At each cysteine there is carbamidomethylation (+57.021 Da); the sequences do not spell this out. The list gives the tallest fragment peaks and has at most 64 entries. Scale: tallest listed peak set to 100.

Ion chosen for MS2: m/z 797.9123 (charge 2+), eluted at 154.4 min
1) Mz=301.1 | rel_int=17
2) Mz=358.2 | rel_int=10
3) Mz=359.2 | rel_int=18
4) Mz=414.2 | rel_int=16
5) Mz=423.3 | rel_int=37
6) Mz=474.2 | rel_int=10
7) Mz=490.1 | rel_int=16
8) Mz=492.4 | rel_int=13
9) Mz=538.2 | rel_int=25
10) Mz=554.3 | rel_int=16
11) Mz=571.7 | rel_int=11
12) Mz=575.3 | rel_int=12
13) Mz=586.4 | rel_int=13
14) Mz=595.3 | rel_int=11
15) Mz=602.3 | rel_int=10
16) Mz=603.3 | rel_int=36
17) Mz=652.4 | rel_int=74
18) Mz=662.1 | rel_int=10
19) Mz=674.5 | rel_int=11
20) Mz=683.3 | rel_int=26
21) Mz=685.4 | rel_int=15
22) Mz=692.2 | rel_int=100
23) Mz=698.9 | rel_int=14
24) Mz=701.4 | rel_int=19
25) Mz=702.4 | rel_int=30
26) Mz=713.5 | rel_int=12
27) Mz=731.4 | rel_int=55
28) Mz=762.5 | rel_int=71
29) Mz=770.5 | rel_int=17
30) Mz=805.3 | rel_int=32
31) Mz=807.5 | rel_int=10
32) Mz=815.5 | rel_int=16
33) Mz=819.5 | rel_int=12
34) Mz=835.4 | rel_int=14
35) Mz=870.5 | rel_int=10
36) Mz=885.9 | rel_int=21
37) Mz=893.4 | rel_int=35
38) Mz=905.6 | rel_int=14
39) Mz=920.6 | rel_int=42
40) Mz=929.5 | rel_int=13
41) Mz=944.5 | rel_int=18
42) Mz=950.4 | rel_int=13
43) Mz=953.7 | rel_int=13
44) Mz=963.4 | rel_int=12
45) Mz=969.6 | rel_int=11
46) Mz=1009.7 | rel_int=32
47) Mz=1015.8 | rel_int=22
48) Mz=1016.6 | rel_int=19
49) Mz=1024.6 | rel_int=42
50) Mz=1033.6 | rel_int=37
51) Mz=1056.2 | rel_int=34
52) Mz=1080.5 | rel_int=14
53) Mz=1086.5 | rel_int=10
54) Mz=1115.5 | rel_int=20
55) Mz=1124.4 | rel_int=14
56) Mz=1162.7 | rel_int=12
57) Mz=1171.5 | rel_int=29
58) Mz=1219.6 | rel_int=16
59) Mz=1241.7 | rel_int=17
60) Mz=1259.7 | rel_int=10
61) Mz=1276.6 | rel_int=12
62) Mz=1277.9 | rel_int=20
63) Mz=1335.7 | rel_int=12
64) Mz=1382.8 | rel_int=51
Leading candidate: VIPNFMIQGGDFTR
Confidence in the match: 0.99
Other contenders: -
Monoisotopic mass: 1593.7973 Da
Error: +8.0 ppm
Bonds covered: 9 of 13
Stretches of unproven order: V1-I2, P3-N4, F12-R14
Fragment annotation:
423.3	y3
538.2	y4
554.3	b5-NH3
586.4	y10^2+
595.3	y5
652.4	y6
674.5	a6
685.4	b6-NH3
692.2	y12^2+
702.4	b6
815.5	b7
893.4	y8
1024.6	y9
1171.5	y10
1382.8	y12

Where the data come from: This one is from Leishmania donovani. The sample was digested using trypsin. Measurements were performed with LTQ Orbitrap Velos as the instrument. Fragment m/z values are accurate only to about 0.5.